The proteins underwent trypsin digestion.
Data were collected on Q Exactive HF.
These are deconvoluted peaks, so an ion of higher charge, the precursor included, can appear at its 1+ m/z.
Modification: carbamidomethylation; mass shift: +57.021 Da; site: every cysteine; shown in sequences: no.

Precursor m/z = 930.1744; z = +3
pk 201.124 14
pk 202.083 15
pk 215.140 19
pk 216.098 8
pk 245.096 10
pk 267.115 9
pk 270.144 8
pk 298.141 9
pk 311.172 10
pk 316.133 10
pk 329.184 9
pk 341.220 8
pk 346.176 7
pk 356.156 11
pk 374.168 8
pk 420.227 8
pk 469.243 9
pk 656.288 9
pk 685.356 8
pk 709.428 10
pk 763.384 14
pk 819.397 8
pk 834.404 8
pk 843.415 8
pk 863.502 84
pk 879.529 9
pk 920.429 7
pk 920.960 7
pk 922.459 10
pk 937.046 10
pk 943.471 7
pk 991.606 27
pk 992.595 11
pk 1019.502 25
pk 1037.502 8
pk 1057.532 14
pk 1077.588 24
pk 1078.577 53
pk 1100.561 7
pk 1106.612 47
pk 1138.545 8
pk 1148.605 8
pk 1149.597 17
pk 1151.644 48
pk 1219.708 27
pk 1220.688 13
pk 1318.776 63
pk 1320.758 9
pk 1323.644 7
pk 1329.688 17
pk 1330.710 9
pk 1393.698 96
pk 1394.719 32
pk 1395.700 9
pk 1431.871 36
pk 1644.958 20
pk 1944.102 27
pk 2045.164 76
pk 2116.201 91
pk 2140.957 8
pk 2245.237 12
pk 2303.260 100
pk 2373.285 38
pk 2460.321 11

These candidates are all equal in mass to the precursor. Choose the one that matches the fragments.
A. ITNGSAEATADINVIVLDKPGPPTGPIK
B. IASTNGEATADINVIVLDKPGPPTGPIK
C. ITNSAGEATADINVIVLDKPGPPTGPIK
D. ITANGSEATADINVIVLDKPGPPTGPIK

Pick C, ITNSAGEATADINVIVLDKPGPPTGPIK. Matched b and y fragment ions: 17 for A, 15 for B, 19 for C and 15 for D.

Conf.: 0.99
Interpreted peaks:
* 709.43 = y7
* 863.50 = y9 +PG
* 991.61 = y10 +K
* 1106.61 = y11 +D
* 1219.71 = y12 +L
* 1318.78 = y13 +V
* 1431.87 = y14 +I
* 1644.96 = y16 +NV
* 879.53 = y17^2+ +I
* 937.05 = y18^2+ +D
* 1944.10 = y19 +A
* 2045.16 = y20 +T
* 2116.20 = y21 +A
* 2245.24 = y22 +E
* 1151.64 = y23^2+ +G
* 2373.29 = y24 +A
* 2460.32 = y25 +S
* 215.14 = b2 +IT
* 329.18 = b3 +N
* 1329.69 = y27-NH3^2+
* 311.17 = b3-H2O
* 469.24 = b5-H2O
* 656.29 = b7-NH3
* 202.08 = internal NS
* 216.10 = internal TN
* 374.17 = internal TNSA